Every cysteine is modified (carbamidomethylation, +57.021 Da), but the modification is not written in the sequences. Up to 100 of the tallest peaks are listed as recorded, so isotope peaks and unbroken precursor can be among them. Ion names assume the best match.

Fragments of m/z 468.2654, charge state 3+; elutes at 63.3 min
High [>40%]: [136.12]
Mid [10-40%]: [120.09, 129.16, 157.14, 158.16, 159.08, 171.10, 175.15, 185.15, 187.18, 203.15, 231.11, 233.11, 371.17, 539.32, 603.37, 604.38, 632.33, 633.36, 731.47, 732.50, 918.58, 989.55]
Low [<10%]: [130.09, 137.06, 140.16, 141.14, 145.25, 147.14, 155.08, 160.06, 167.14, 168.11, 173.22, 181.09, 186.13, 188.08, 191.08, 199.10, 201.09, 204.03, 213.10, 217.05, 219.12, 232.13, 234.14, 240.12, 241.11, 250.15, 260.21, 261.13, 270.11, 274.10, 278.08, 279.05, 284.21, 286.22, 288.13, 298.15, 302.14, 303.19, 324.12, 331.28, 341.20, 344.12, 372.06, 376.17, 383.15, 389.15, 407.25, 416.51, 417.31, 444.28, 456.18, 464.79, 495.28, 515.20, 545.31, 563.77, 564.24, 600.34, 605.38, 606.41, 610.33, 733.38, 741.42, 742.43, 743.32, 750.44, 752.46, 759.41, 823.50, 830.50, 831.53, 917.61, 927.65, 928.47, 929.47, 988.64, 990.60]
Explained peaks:
  157.14 a2 or y1-H2O
  175.15 y1
  185.15 b2
  545.31 y4
  632.33 y5
  731.47 y6
  830.50 y7
  917.61 y8
  988.64 y9
Top hit: LATEASVVSELKR
Posterior probability: 99%
Next best: -
PTMs: none; Formula: C60H107N17O21; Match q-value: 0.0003; Species: Prymnesium parvum

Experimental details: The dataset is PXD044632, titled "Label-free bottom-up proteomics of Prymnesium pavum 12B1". This sample is of Prymnesium parvum origin. The peptides come from proteins digested with trypsin. Setup: Orbitrap Fusion, HCD. MS2 resolution: low (0.5 m/z tolerance).